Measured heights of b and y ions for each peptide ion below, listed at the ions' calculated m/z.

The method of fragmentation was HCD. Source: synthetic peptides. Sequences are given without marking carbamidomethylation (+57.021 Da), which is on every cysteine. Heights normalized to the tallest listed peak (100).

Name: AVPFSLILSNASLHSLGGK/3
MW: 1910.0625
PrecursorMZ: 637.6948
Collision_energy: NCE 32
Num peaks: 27
147.113 61 y(1)
171.113 55 b(2)
204.134 10 y(2)
261.156 35 y(3)
268.166 7 b(3)
299.669 8 y(6)++
374.240 18 y(4)
399.727 9 y(8)++
435.246 5 y(9)++
461.272 55 y(5)
492.267 10 y(10)++
535.783 40 y(11)++
592.325 62 y(12)++
598.331 57 y(6)
648.867 52 y(13)++
705.409 23 y(14)++
711.415 22 y(7)
748.925 82 y(15)++
798.447 61 y(8)
822.459 40 y(16)++
869.484 28 y(9)
870.986 45 y(17)++
983.527 40 y(10)
1070.559 100 y(11)
1183.643 71 y(12)
1296.727 22 y(13)
1496.843 6 y(15)

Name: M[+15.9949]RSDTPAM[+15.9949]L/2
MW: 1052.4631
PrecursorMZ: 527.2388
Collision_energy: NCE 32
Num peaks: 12
132.102 5 y(1)
279.137 34 y(2)
304.129 4 b(5)++
350.174 3 y(3)
352.655 20 b(6)++
388.174 18 b(7)++
447.227 14 y(4)
461.691 5 b(8)++
506.203 20 b(4)
607.250 75 b(5)
775.340 100 b(7)
922.376 10 b(8)

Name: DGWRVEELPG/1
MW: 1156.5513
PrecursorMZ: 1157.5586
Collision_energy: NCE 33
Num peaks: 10
173.092 6 y(2)
359.135 6 b(3)
515.236 12 b(4)
614.305 3 b(5)
743.347 12 b(6)
799.431 2 y(7)
872.390 29 b(7)
985.474 14 b(8)
1042.532 100 y(9)
1082.526 1 b(9)

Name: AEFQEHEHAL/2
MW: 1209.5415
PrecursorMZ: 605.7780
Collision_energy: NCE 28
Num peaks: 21
132.102 5 y(1)
201.087 55 b(2)
203.139 17 y(2)
340.198 17 y(3)
348.155 11 b(3)
432.204 7 y(7)++
469.241 12 y(4)
476.214 5 b(4)
504.712 69 b(8)++
505.738 100 y(8)++
540.231 53 b(9)++
570.259 21 y(9)++
605.257 6 b(5)
735.342 35 y(6)
742.315 7 b(6)
863.401 22 y(7)
871.358 12 b(7)
1008.417 15 b(8)
1010.469 44 y(8)
1079.454 2 b(9)
1139.512 1 y(9)

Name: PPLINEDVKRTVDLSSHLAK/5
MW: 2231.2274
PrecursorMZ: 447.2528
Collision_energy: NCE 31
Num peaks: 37
147.113 75 y(1)
195.113 10 b(2)
218.150 73 y(2)
234.650 23 y(4)++
278.166 10 y(5)++
308.197 57 b(3)
321.682 22 y(6)++
331.234 54 y(3)
378.224 25 y(7)++
409.567 11 y(11)+++
421.281 63 b(4)
435.738 10 y(8)++
452.265 40 y(12)+++
454.930 4 b(12)+++
468.293 22 y(4)
485.288 57 y(13)+++
493.272 14 b(13)+++
523.630 31 y(14)+++
535.324 53 b(5)
555.325 40 y(5)
566.644 14 y(15)+++
604.659 48 y(16)+++
613.846 19 y(11)++
642.357 100 y(6)
664.366 22 b(6)
677.894 32 y(12)++
680.048 22 y(18)+++
681.891 5 b(12)++
727.428 20 y(13)++
739.404 6 b(13)++
755.441 21 y(7)
779.393 43 b(7)
784.941 16 y(14)++
849.463 11 y(15)++
870.468 16 y(8)
882.978 6 b(16)++
906.484 28 y(16)++

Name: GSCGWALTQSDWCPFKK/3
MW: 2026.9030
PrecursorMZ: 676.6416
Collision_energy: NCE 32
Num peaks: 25
145.061 29 b(2)
147.113 75 y(1)
260.168 9 y(4)++
275.208 30 y(2)
305.091 11 b(3)
340.183 15 y(5)++
433.223 13 y(6)++
519.329 100 y(4)
534.253 13 y(8)++
598.282 17 y(9)++
619.229 8 b(6)
648.806 33 y(10)++
679.360 40 y(5)
705.348 38 y(11)++
740.866 65 y(12)++
833.906 33 y(13)++
862.417 39 y(14)++
865.439 60 y(6)
942.432 11 y(15)++
980.466 38 y(7)
1067.498 81 y(8)
1195.556 31 y(9)
1296.604 68 y(10)
1409.688 15 y(11)
1480.725 12 y(12)

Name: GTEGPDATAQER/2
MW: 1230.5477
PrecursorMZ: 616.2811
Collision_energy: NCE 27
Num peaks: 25
159.076 27 b(2)
175.119 8 y(1)
288.119 8 b(3)
304.162 9 y(2)
345.140 16 b(4)
432.220 17 y(3)
442.193 4 b(5)
444.215 76 y(8)++
472.725 52 y(9)++
503.257 41 y(4)
537.247 34 y(10)++
557.220 3 b(6)
587.770 10 y(11)++
604.305 74 y(5)
628.257 5 b(7)
675.342 37 y(6)
729.305 3 b(8)
790.369 16 y(7)
800.342 2 b(9)
887.422 89 y(8)
928.401 1 b(10)
944.443 100 y(9)
1057.443 1 b(11)
1073.486 20 y(10)
1174.533 1 y(11)

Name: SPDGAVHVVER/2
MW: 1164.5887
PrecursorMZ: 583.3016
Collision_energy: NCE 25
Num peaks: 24
175.119 21 y(1)
185.092 17 b(2)
300.119 24 b(3)
304.162 12 y(2)
320.182 6 y(5)++
357.140 11 b(4)
369.716 6 y(6)++
403.230 26 y(3)
405.235 1 y(7)++
428.178 36 b(5)
433.746 81 y(8)++
491.259 72 y(9)++
502.298 28 y(4)
527.246 43 b(6)
539.786 84 y(10)++
639.357 100 y(5)
664.305 19 b(7)
738.426 64 y(6)
763.373 24 b(8)
809.463 14 y(7)
862.442 8 b(9)
866.484 39 y(8)
981.511 44 y(9)
991.484 12 b(10)

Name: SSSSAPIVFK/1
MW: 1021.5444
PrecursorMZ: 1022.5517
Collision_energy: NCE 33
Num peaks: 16
147.113 11 y(1)
175.071 3 b(2)
262.103 2 b(3)
294.181 31 y(2)
393.250 42 y(3)
420.173 19 b(5)
506.334 2 y(4)
517.225 15 b(6)
603.386 100 y(5)
630.309 16 b(7)
674.424 10 y(6)
729.378 10 b(8)
761.456 4 y(7)
848.488 5 y(8)
876.446 3 b(9)
935.520 2 y(9)

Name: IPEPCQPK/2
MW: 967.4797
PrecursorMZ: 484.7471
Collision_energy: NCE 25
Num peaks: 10
147.113 3 y(1)
211.144 5 b(2)
244.166 4 y(2)
315.157 2 y(5)++
340.187 6 b(3)
428.205 100 y(7)++
629.308 28 y(5)
725.329 1 b(6)
758.350 10 y(6)
855.403 11 y(7)

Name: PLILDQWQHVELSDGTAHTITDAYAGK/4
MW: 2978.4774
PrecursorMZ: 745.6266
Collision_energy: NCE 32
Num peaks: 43
147.113 20 y(1)
204.134 27 y(2)
211.144 100 b(2)
275.171 21 y(3)
324.228 28 b(3)
437.312 4 b(4)
438.235 6 y(4)
509.272 14 y(5)
538.772 16 y(10)++
552.339 5 b(5)
566.301 10 b(9)++
574.291 5 y(11)++
624.299 3 y(6)
653.325 17 y(13)++
662.657 3 y(19)+++
680.356 7 b(11)++
714.692 3 b(19)+++
725.346 14 y(7)
736.898 9 b(12)++
754.355 9 y(15)++
767.370 5 y(21)+++
810.056 4 y(22)+++
810.897 7 y(16)++
824.412 6 b(22)+++
838.430 18 y(8)
848.398 20 y(23)+++
866.439 7 b(15)++
875.418 13 y(17)++
886.093 21 y(24)+++
902.445 5 b(24)+++
916.963 5 b(16)++
923.787 34 y(25)+++
939.478 23 y(9)
952.481 3 b(17)++
961.482 9 y(26)+++
993.482 13 y(19)++
1057.511 5 y(20)++
1076.537 9 y(10)
1131.595 5 b(9)
1147.574 4 y(11)
1248.622 3 y(12)
1272.094 4 y(23)++
1305.643 2 y(13)